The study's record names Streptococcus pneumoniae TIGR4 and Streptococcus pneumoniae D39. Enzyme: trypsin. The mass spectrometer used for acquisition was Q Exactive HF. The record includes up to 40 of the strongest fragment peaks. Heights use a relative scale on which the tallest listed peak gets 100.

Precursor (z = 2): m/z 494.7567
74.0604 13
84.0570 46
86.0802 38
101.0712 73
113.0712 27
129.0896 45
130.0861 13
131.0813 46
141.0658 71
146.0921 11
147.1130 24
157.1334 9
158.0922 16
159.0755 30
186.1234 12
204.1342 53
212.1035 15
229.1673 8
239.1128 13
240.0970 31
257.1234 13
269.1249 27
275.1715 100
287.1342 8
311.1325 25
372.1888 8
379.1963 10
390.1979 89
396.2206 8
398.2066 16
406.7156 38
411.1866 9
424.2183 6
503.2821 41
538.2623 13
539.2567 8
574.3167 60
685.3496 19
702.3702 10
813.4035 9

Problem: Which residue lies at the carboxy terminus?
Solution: That is lysine (K).

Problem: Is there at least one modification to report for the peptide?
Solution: No modifications to list.

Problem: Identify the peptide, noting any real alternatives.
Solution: GTQQAIDAGK 99%

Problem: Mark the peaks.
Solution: 275.17 y3, 390.20 y4, 101.07 imm Q, 141.07 b2-H2O, 574.32 y6, 204.13 y2, 131.08 a2, 503.28 y5, 406.72 y8-H2O++, 159.08 b2, 269.12 b3-H2O, 147.11 y1, 685.35 y7-NH3, 130.09 y1-NH3, 257.12 QQ internal, 74.06 imm T, 186.12 y2-H2O, 702.37 y7, 813.40 y8-NH3, 287.13 b3, 372.19 y4-H2O

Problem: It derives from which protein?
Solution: 2,3-bisphosphoglycerate-dependent phosphoglycerate mutase (gpmA, Q04JB4, Streptococcus pneumoniae), residues 32 to 41.

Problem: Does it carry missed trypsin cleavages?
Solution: None.

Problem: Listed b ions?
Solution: b2 and b3.

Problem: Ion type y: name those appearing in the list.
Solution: y1, y2, y3, y4, y5, y6 and y7.